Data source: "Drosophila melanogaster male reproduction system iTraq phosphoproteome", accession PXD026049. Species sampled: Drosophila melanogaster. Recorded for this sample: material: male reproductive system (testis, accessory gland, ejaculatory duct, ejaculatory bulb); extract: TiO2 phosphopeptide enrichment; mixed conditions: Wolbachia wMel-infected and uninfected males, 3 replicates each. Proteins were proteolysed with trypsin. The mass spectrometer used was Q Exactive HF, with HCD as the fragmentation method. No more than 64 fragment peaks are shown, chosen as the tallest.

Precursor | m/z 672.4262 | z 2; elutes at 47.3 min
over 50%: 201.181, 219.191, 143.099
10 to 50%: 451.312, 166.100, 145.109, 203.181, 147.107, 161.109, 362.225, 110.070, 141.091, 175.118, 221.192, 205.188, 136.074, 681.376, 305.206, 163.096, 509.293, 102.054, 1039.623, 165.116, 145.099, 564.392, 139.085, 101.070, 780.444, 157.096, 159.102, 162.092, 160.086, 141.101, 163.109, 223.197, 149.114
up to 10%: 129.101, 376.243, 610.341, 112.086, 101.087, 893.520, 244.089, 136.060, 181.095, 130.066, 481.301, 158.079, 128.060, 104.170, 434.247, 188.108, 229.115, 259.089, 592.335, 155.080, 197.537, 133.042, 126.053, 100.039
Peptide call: [iTRAQ8plex]-GFTAVLK[iTRAQ8plex]
Chance of being right: 90%
Molecular formula: C49[13C]14H106N14[15N]2O15
Explained intensity: 17%
Cleavages seen: 6 of 6
Precursor neutral mass: 1342.838 Da
Assignments:
m/z 305.206: tag ion
m/z 362.225: b1
m/z 451.312: y1
m/z 481.301: a2
m/z 509.293: b2
m/z 564.392: y2
m/z 592.335: b3-H2O
m/z 610.341: b3
m/z 681.376: b4
m/z 780.444: b5
m/z 893.520: b6